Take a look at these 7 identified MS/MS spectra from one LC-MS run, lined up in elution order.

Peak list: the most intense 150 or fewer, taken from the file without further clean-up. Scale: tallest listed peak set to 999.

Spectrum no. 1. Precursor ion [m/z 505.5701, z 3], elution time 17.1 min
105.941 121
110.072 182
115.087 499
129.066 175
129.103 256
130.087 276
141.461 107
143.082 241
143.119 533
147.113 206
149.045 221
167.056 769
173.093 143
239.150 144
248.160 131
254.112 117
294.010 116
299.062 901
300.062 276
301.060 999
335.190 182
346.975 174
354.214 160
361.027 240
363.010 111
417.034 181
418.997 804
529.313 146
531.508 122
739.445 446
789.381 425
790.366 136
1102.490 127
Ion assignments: y1 147.113, y2 248.160, y3 335.190, y6 789.381, b2 129.066, y1-H2O 129.103, y1-NH3 130.087, immonium H 110.072
Ranked matches:
1) AGLEM[+15.9949]AHYYQSTK	90%

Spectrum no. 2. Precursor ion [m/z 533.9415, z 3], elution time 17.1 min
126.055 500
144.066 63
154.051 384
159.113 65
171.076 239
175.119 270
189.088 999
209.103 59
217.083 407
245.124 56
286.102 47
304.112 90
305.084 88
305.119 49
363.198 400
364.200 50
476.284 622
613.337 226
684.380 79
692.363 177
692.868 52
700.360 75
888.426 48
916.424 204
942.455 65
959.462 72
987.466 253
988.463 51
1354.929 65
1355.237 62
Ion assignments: y1 175.119, y3 363.198, y4 476.284, y5 613.337, y6 684.380, y8 942.455, y12^2+ 692.363, b2 217.083, b3 304.112, b8 916.424, b9 987.466, y2-NH3 245.124, b3-H2O 286.102, a2 189.088, int(AH) 209.103, y3 isotope 364.200, y12^2+ isotope 692.868, b9 isotope 988.463
Ranked matches:
1) SESVVREEAHLTSR	99%

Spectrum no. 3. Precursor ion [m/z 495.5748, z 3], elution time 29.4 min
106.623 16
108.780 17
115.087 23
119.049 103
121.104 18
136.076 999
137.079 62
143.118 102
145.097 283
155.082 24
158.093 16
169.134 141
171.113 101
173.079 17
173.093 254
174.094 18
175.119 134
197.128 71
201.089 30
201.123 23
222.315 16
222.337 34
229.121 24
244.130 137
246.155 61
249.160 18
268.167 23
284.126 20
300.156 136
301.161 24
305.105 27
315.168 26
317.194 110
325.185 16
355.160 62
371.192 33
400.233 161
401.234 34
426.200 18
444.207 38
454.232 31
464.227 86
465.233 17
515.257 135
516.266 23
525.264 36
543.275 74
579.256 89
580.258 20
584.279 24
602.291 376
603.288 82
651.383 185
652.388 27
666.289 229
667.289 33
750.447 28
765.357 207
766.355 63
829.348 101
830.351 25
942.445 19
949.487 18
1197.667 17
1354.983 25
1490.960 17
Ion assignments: y1 175.119, y2 246.155, y3 317.194, y4 464.227, y5 579.256, y6 666.289, y7 829.348, y8 942.445, b2 173.093, b3 244.130, b6 543.275, y1-NH3 158.093, y4-CH4SO 400.233, y5-CH4SO 515.257, y6-CH4SO 602.291, y7-CH4SO 765.357, b2-H2O 155.082, b4-H2O 325.185, b5-H2O 454.232, b6-H2O 525.264, a2 145.097, int(AV-CO) 143.118, int(AV) 171.113, int(EA) 201.089, int(AVE) 300.156, int(AAVE) 371.192, immonium Y 136.076, immonium Y isotope 137.079, b2 isotope 174.094, int(AVE) isotope 301.161, y4-CH4SO isotope 401.234, y4 isotope 465.233, y5 isotope 580.258, y6-CH4SO isotope 603.288, y6 isotope 667.289, y7-CH4SO isotope 766.355, y7 isotope 830.351
Ranked matches:
1) TAAVEALYSDM[+15.9949]AAR	99%

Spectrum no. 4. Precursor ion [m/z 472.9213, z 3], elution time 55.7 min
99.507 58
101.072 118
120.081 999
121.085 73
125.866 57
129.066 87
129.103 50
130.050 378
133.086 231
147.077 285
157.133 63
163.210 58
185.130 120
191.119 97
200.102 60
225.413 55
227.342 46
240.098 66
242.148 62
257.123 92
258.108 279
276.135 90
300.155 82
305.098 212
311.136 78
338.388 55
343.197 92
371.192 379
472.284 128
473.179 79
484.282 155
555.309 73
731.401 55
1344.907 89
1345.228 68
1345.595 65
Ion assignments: y1 147.077, b2 185.130, b3 242.148, b4 371.192, b5 484.282, y1-H2O 129.066, y1-NH3 130.050, y2-H2O 257.123, y2-NH3 258.108, a2 157.133, a4 343.197, int(QA) 200.102, int(FQ) 276.135, int(GEI) 300.155, immonium Q 101.072, immonium F 120.081, immonium F isotope 121.085
Ranked matches:
1) IAGEIIAFQQAQQ	90%

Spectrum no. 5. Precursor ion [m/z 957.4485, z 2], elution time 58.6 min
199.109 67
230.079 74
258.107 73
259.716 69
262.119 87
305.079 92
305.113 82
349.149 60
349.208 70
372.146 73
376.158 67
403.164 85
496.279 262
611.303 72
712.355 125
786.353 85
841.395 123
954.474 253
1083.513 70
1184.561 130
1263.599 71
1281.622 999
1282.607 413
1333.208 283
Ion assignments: y3 349.208, y4 496.279, y5 611.303, y6 712.355, y7 841.395, y8 954.474, y9 1083.513, y10 1184.561, y11 1281.622, b3 258.107, b5 372.146, y11-H2O 1263.599, int(PT) 199.109, int(DGG) 230.079, int(FN) 262.119
Ranked matches:
1) AADGGFNPTELETDFTTK	99%

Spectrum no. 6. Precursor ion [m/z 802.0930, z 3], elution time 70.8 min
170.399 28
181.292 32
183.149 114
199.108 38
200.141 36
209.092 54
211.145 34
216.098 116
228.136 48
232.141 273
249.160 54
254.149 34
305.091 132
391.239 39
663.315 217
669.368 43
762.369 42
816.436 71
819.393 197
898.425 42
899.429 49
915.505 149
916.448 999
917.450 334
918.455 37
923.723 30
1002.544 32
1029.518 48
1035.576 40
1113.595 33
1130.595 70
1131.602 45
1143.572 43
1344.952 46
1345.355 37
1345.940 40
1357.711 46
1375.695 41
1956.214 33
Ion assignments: y2 232.141, y6 663.315, y7 762.369, y8 819.393, y9 916.448, y10 1029.518, y11 1143.572, y4-NH3^2+ 216.098, y9-H2O 898.425, y9-NH3 899.429, b2-H2O 209.092, b6-H2O 669.368, b7-H2O 816.436, b8-H2O 915.505, b9-H2O 1002.544, b10-H2O 1130.595, b12-H2O 1357.711, a2 199.108, int(PI-CO) 183.149, int(PI) 211.145, int(PGV) 254.149, y9 isotope 917.450, y9 2nd isotope 918.455, b10-H2O isotope 1131.602
Ranked matches:
1) EPPIIHFVSQINLPGVSQTDGR	90%

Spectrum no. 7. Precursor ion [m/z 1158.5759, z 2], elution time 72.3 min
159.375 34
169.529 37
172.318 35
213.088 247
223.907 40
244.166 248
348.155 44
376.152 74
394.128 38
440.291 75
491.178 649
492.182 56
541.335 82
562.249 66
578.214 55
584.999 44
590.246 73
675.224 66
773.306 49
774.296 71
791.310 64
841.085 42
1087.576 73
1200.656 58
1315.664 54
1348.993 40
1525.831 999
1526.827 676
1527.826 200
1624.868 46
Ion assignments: y2 244.166, y4 440.291, y5 541.335, y10 1087.576, y11 1200.656, y12 1315.664, y14 1525.831, y15 1624.868, b7 791.310, b6-NH3 675.224, b7-H2O 773.306, b7-NH3 774.296, int(PD) 213.088, int(PDY) 376.152, int(PDYD) 491.178, int(PDYDV) 590.246, int(PDYD) isotope 492.182, y14 isotope 1526.827, y14 2nd isotope 1527.826
Ranked matches:
1) NSPDYDVPIDIATSTWTPVPK	90%

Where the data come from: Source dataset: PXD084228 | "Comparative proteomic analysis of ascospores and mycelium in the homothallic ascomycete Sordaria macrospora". The specimen is from Sordaria macrospora. Experimental condition: genotype: wild type; medium: SWG medium. Digested with trypsin. Peptides were fragmented with HCD and the spectra were recorded on Q Exactive HF.